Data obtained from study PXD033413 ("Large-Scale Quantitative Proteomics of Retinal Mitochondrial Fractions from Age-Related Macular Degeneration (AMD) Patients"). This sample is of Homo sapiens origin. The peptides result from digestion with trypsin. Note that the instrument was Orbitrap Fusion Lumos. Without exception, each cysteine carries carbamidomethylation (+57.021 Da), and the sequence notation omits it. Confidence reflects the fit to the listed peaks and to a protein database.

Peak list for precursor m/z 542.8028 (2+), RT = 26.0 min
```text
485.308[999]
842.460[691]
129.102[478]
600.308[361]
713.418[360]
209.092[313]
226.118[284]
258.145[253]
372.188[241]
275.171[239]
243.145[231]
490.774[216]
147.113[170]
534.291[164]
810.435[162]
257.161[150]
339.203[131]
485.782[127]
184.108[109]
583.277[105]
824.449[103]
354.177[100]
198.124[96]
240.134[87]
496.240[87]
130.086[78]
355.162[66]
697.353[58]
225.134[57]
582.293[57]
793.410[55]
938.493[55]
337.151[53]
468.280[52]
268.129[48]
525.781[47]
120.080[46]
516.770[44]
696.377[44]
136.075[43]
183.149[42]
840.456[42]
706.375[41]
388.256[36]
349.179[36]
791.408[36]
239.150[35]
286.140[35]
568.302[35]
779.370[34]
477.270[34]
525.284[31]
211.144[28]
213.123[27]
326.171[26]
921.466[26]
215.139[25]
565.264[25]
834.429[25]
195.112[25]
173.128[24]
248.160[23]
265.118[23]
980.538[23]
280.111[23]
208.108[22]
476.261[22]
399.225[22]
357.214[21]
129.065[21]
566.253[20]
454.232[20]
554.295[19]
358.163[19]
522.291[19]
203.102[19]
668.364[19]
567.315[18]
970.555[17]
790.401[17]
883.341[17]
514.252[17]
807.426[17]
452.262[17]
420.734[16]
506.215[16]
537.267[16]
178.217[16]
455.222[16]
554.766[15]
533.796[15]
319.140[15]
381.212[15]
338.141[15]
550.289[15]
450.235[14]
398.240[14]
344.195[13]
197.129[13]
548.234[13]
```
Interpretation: NKELDPIQK
Match confidence: 0.99
Alternatives: -
Calculated mass: 1083.5924 Da | Share of listed intensity explained: 69% | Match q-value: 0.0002 | Precursor neutral mass: 1083.591 Da | Residues whose order the peaks leave open: L4-D5
Peaks accounted for: {"y1": 147.113, "y2": 275.171, "y3": 388.256, "y4": 485.308, "y6": 713.418, "y6^2": 357.214, "y7": 842.460, "y8": 970.555, "y8^2": 485.782, "b2": 243.145, "b3": 372.188, "b6": 697.353, "b6^2": 349.179, "b7": 810.435, "b8": 938.493, "y1-H2O": 129.102, "y1-NH3": 130.086, "y2-H2O": 257.161, "y2-NH3": 258.145, "y4-NH3": 468.280, "y7-H2O": 824.449, "y8-NH3^2": 477.270, "b2-H2O": 225.134, "b2-NH3": 226.118, "b3-H2O": 354.177, "b3-NH3": 355.162, "b5-H2O": 582.293, "b5-NH3": 583.277, "b7-NH3": 793.410, "b8-NH3": 921.466, "a3": 344.195, "parent-H2O^2": 533.796, "parent-NH3^2": 534.291, "int(PI-CO)": 183.149, "int(PI)": 211.144, "int(LDP)": 326.171, "int(PIQ)": 339.203, "int(ELD)": 358.163, "int(DPIQ)": 454.232}